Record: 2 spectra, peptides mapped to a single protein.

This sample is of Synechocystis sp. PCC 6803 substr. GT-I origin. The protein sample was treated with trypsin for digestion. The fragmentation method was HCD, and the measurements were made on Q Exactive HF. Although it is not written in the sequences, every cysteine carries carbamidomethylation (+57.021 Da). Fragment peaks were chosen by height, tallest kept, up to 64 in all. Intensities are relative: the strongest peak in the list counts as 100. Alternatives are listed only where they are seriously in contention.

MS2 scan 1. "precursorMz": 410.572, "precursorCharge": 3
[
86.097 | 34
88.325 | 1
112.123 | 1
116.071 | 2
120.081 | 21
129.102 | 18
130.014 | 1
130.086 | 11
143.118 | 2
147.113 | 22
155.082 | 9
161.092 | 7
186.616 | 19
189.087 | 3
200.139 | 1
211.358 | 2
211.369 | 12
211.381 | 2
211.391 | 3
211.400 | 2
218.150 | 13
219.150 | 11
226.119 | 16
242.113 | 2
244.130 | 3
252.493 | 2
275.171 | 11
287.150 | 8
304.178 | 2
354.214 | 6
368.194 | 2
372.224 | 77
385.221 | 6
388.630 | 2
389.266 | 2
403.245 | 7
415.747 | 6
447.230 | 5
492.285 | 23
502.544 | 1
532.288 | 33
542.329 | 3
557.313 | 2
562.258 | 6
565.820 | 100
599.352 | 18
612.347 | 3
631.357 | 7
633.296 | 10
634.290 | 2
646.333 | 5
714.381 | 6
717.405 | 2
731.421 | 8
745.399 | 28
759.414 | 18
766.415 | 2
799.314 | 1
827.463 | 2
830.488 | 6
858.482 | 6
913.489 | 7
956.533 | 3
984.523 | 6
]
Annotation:
| m/z | ion |
|---|---|
| 147.113 | y1 +K |
| 218.150 | y2 +A |
| 275.171 | y3 +G |
| 372.224 | y4 +P |
| 186.616 | y4^2 |
| 542.329 | y6 +GL |
| 599.352 | y7 +G |
| 714.381 | y8 +N[Deamidated] |
| 827.463 | y9 +L |
| 492.285 | y10^2 +R |
| 565.820 | y11^2 +F |
| 403.245 | b3 +VFR |
| 631.357 | b5 +LN[Deamidated] |
| 745.399 | b7 +GG |
| 858.482 | b8 +L |
| 129.102 | y1-H2O |
| 130.086 | y1-NH3 |
| 200.139 | y2-H2O |
| 354.214 | y4-H2O |
| 219.150 | a2 |
| 717.405 | a7 |
| 830.488 | a8 |
| 155.082 | int(PG) |
| 226.119 | int(PGA) |
| 304.178 | int(FR) |
| 385.221 | int(RLN[Deamidated]) |
| 532.288 | int(FRLN[Deamidated]) |
| 86.097 | Imm-L/I |
| 120.081 | Imm-F |
Top candidate: VFRLN[Deamidated]GGLPGAK
Posterior probability: 99%
Runners-up: none close

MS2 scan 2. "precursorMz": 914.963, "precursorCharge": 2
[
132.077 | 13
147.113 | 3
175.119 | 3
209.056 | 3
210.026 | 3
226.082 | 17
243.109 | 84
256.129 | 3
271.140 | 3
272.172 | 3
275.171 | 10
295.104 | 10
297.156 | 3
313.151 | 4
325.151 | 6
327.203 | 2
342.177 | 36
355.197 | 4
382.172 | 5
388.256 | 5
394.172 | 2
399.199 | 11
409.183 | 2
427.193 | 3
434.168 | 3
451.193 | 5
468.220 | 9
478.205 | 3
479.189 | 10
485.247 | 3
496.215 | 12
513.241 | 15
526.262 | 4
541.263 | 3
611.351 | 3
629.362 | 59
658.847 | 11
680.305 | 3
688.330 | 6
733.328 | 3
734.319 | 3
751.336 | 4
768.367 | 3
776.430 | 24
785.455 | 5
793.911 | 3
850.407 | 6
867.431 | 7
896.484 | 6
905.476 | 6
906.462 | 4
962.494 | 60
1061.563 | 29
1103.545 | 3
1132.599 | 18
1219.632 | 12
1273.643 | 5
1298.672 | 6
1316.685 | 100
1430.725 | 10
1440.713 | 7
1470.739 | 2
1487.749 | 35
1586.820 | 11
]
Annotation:
| m/z | ion |
|---|---|
| 147.113 | y1 +K |
| 275.171 | y3 +GA |
| 388.256 | y4 +L |
| 629.362 | y7 +PGS |
| 776.430 | y8 +F |
| 905.476 | y9 +E |
| 962.494 | y10 +G |
| 1061.563 | y11 +V |
| 1132.599 | y12 +A |
| 1219.632 | y13 +S |
| 1316.685 | y14 +P |
| 658.847 | y14^2 |
| 1430.725 | y15 +N |
| 1487.749 | y16 +G |
| 1586.820 | y17 +V |
| 793.911 | y17^2 |
| 243.109 | b2 +NQ |
| 342.177 | b3 +V |
| 399.199 | b4 +G |
| 513.241 | b5 +N |
| 768.367 | b8 +PSA |
| 867.431 | b9 +V |
| 611.351 | y7-H2O |
| 1298.672 | y14-H2O |
| 226.082 | b2-NH3 |
| 325.151 | b3-NH3 |
| 382.172 | b4-NH3 |
| 496.215 | b5-NH3 |
| 680.305 | b7-NH3 |
| 751.336 | b8-NH3 |
| 850.407 | b9-NH3 |
| 485.247 | a5 |
| 256.129 | int(PSA) |
| 271.140 | int(VGN) |
| 355.197 | int(PSAV) |
| 541.263 | int(PSAVGE) |
Top candidate: NQVGNPSAVGEFPGSLGAK
Posterior probability: 99%
Runners-up: none close

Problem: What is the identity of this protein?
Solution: Phycobiliprotein ApcE (apcE, Q55544).

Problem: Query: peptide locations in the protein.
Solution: NQVGNPSAVGEFPGSLGAK (493-511), VFRLNGGLPGAK (512-523).

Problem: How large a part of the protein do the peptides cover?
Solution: The peptides include 31 of the 896 residues of the protein (3%).